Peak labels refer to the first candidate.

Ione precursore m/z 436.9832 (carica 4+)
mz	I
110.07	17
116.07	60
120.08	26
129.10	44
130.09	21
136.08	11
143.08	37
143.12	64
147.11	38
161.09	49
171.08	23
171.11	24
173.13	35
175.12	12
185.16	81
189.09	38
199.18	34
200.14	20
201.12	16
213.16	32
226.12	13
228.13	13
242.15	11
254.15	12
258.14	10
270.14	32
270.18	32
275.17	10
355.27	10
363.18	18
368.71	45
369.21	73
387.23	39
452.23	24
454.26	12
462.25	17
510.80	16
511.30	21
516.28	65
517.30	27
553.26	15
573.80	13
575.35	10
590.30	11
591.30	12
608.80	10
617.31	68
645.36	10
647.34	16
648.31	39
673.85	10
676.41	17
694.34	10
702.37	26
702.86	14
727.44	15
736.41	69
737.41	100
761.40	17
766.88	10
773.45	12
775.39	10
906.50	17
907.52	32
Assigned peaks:
147.11	y(1) +K
647.34	y(5)
516.28	y(8) 2+ +LRD
573.80	y(9) 2+ +D
617.31	y(10) 2+ +S
673.85	y(11) 2+ +I
702.37	y(12) 2+ +G
766.88	y(13) 2+ +E
213.16	b(2) +VI
129.10	y(1)-H2O
130.09	y(1)-NH3
608.80	y(10)-NH3 2+
185.16	a(2)
258.14	GIS internal
Ranking:
1. VIEGISDLRDETNRK (prob. 99%)
Mods: none
Calculated monoisotopic mass: 1743.9115 Da
Matched intensity: 26%
Cleavages seen: 8 of 14
Residues whose order the peaks leave open: V1-I2, L8-D10, E11-R14

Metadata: Digestion of the proteins employed trypsin. Spectra were acquired by HCD fragmentation; the instrument was Orbitrap Exploris 480.